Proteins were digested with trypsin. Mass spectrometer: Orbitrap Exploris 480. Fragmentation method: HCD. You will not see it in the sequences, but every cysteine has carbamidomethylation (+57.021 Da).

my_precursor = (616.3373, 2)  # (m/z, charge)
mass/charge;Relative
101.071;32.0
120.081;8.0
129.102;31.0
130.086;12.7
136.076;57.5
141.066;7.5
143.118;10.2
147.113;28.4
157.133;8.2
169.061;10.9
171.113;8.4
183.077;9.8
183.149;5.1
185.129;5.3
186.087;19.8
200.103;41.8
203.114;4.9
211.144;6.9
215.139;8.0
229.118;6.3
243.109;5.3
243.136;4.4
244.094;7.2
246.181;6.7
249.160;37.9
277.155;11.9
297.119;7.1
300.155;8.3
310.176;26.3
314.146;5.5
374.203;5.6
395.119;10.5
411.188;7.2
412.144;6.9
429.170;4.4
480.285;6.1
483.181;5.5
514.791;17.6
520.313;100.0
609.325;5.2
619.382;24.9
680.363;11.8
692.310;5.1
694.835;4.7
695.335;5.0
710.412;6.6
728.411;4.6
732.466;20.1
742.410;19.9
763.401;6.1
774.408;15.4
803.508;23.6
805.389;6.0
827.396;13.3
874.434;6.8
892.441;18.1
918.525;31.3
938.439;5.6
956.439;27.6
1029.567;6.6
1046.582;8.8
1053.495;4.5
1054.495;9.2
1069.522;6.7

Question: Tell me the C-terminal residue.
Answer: Lysine [K].

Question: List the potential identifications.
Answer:
* ANQDALVPIYK, firm

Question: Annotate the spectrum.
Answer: 101.071 immonium Q, 129.102 y1-H2O, 130.086 y1-NH3, 136.076 immonium Y, 147.113 y1, 157.133 internal AL-CO, 169.061 b2-NH3, 183.149 internal PI-CO, 185.129 internal AL, 186.087 b2, 211.144 internal PI, 243.109 internal NQ, 244.094 internal QD, 297.119 b3-NH3, 300.155 internal DAL, 310.176 y2, 314.146 b3, 412.144 b4-NH3, 429.170 b4, 483.181 b5-NH3, 514.791 y9-H2O++, 520.313 y4, 619.382 y5, 695.335 b7-NH3, 732.466 y6, 803.508 y7, 918.525 y8, 1029.567 y9-NH3, 1046.582 y9
Probably mixed in: YLEM[Oxidation]AEGYIK/2 at m/z 616.79, with 277.155 b2, 609.325 y5, 680.363 y6, 827.396 y7, 956.439 y8, 1069.522 y9